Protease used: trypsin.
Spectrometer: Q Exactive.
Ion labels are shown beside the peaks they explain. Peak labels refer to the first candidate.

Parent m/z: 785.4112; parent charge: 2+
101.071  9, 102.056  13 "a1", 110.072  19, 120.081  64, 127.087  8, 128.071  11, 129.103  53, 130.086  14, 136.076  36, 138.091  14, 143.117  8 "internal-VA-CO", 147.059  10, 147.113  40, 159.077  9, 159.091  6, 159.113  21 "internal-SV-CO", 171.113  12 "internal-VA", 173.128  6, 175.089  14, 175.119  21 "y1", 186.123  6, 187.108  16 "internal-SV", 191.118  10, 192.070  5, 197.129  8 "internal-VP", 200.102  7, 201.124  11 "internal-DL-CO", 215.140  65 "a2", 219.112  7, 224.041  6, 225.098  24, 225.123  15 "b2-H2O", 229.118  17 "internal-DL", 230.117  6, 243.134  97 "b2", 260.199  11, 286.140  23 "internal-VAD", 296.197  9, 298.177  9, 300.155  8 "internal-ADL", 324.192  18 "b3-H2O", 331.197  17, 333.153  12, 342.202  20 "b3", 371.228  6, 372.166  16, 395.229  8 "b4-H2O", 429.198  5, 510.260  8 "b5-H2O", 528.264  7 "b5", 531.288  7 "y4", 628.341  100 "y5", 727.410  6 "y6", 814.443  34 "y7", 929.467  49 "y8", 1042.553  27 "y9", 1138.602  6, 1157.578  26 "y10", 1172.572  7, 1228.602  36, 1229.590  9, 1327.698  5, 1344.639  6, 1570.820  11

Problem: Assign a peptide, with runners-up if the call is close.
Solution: ELVADLDSVPENIR (0.99)

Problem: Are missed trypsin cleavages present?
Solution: No.